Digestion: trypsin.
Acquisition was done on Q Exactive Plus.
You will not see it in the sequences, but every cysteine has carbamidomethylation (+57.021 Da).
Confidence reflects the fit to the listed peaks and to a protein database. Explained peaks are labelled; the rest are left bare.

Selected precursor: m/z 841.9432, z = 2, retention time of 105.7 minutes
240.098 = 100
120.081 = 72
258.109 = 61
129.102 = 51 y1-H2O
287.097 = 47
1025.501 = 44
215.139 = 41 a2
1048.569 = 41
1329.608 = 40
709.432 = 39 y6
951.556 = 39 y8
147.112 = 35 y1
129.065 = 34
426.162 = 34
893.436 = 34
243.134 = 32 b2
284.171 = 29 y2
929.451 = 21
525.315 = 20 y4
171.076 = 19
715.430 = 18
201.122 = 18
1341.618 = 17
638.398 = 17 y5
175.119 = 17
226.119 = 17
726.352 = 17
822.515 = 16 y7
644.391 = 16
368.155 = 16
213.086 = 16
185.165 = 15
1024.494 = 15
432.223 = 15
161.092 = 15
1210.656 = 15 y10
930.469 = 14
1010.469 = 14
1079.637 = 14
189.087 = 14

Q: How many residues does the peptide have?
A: Number of residues: 14.

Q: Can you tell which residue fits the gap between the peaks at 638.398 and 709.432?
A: The difference is 71.034, which corresponds to alanine (A), residue mass 71.037.

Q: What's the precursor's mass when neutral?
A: Subtract 1.00728 from the m/z and multiply the result by 2: 1681.872 Da.

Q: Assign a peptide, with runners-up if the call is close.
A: LETEMQELAIQLHK
ID confidence: high, 99%

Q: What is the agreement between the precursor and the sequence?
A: Since the calculated m/z is 841.9427, the error works out to +0.6 ppm.

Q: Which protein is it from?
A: Ankyrin repeat and SAM domain-containing protein 3 (Anks3, Q9CZK6), residues 503 to 516.

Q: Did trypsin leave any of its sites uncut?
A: None present.